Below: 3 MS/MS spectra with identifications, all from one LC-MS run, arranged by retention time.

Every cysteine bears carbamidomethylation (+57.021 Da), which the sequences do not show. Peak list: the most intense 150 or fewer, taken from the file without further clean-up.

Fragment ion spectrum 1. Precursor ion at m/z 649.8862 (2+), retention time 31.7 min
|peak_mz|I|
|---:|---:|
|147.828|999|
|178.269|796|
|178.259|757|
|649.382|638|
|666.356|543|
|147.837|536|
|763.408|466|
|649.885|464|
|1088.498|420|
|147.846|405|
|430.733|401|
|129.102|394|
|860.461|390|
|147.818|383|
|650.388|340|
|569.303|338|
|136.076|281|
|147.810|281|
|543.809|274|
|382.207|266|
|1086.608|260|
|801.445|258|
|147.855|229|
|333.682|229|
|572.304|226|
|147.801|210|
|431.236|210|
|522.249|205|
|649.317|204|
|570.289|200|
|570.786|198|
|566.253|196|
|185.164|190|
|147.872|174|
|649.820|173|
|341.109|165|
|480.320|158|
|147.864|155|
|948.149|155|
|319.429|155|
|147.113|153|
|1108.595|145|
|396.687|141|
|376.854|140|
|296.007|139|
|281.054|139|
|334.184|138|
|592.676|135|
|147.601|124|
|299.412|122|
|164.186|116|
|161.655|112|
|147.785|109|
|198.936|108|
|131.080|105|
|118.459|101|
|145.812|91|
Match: VLATLTKPVGGDK
Reliability: fairly confident
Share of listed intensity explained: 18%
Peaks accounted for: 649.885 precursor++, 129.102 y(1)-H2O, 650.388 precursor++ isotope, 543.809 y(11)++, 1086.608 y(11), 801.445 y(8), 572.304 y(6), 185.164 a(2), 480.320 b(5)-H2O, 147.113 y(1)
Likely also present: YSALHTQSAEPPPPEPAR, 3+, precursor 649.99. Ions: 569.303 y(5), 666.356 y(6), 763.408 y(7), 860.461 y(8), 1088.498 b(10)

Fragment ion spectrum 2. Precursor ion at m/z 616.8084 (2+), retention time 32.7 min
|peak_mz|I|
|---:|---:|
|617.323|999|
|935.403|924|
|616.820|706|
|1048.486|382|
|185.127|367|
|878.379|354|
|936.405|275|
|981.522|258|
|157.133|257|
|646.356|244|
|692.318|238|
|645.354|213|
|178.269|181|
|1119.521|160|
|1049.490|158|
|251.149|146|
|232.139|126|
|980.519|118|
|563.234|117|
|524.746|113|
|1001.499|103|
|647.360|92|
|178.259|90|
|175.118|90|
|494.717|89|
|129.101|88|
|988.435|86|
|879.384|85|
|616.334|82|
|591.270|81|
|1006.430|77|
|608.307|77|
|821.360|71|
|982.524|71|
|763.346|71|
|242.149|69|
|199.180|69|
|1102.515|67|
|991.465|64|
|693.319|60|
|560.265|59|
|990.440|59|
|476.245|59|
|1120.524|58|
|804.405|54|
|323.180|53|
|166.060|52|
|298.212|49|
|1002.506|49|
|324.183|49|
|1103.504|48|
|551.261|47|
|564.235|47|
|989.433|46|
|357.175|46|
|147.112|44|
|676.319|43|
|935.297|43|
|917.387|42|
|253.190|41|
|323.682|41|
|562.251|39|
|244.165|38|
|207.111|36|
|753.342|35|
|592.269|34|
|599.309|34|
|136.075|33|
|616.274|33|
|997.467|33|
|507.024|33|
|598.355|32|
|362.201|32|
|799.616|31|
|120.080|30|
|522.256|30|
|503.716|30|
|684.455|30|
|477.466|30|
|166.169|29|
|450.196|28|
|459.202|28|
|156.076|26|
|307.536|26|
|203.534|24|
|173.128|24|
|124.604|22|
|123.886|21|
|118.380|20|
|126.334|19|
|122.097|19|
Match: IALGGETDEATR
Reliability: confident
Share of listed intensity explained: 42%
Source protein: Aldehyde dehydrogenase (ALDH3A2, A0A2I3MS78)
Peaks accounted for: 935.403 y(9), 1048.486 y(10), 185.127 b(2), 878.379 y(8), 936.405 y(9) isotope, 157.133 a(2), 692.318 y(6), 1119.521 y(11), 1049.490 y(10) isotope, 524.746 y(10)++, 175.118 y(1), 879.384 y(8) isotope, 591.270 y(5), 821.360 y(7), 242.149 internal ALG, 693.319 y(6) isotope, 560.265 y(11)++, 476.245 y(4), 1120.524 y(11) isotope, 298.212 b(3), 551.261 y(11)-H2O++, 357.175 internal LGGE, 917.387 y(9)-H2O, 592.269 y(5) isotope, 459.202 y(9)-H2O++

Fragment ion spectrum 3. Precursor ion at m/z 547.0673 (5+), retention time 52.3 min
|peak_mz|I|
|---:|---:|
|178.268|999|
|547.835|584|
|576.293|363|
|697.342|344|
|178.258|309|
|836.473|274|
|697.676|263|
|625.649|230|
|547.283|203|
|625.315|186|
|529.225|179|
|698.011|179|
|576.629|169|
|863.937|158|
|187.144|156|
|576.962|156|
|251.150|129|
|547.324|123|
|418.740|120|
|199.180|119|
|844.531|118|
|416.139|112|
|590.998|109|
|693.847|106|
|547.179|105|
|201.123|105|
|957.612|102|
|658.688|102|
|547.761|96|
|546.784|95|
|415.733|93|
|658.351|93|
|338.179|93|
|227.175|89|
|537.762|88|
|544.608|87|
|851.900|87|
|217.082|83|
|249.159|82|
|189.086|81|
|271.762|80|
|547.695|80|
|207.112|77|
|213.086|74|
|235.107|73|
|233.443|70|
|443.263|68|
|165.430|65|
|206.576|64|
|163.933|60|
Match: ANDDLLSEFPDKFGSCVPHTTRPK
Reliability: fairly confident
Share of listed intensity explained: 36%
Source protein: Disks large homolog 4 (DLG4, A0A096P2M8)
Peaks accounted for: 576.293 y(15)+++, 697.342 y(18)+++, 836.473 y(7), 697.676 y(18)+++ isotope, 625.649 y(16)+++ isotope, 625.315 y(16)+++, 529.225 b(5), 698.011 y(18)+++ 2nd isotope, 576.629 y(15)+++ isotope, 863.937 y(15)++, 576.962 y(15)+++ 2nd isotope, 418.740 y(7)++, 416.139 b(4), 693.847 y(12)++

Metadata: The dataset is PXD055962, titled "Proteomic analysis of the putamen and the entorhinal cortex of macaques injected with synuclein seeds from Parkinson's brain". Experimental condition: organism: Papio (baboon). enzyme=trypsin. MS instrument: Orbitrap Fusion Lumos | fragmentation: HCD.